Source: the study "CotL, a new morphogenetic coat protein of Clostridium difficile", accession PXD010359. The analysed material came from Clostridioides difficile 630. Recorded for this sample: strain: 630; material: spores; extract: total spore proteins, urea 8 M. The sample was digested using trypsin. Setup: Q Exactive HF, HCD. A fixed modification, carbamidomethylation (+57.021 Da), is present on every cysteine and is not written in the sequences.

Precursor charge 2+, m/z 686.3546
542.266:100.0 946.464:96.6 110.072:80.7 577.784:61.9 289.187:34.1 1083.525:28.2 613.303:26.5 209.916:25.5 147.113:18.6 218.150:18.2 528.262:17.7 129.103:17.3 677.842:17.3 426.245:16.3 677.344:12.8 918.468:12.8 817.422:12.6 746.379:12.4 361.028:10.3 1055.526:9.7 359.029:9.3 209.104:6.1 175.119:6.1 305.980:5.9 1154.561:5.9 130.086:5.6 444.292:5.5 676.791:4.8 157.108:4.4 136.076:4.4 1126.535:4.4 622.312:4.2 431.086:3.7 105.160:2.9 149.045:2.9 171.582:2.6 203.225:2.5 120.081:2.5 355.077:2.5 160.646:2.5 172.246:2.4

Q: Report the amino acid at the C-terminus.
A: Lysine (K)

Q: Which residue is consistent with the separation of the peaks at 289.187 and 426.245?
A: A difference of 137.058 is observed; it matches histidine (H), residue mass 137.059.

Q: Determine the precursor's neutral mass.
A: (m/z − 1.00728) × 2 = 1370.695 Da.

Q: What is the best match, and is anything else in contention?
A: RIAFEEAEHAAK 99%

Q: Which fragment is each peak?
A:
110.072 → H immonium
120.081 → F immonium
129.103 → y1-H2O
130.086 → y1-NH3
147.113 → y1
209.104 → int HA
218.150 → y2
289.187 → y3
426.245 → y4
542.266 → b9++
577.784 → b10++
613.303 → b11++
677.344 → precursor-H2O++
677.842 → precursor-NH3++
746.379 → b6
817.422 → b7
918.468 → a8
946.464 → b8
1055.526 → a9
1083.525 → b9
1154.561 → b10

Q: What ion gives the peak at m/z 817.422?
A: The peak at m/z 817.422 is the ion b7, which here means the first 7 residues (RIAFEEA), charge 1+.

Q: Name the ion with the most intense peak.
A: m/z 542.266 represents b9++, namely the first 9 residues (RIAFEEAEH), charge 2+.

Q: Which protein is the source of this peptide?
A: Rubrerythrin (CD630_15240, Q18C45), residues 96 to 107.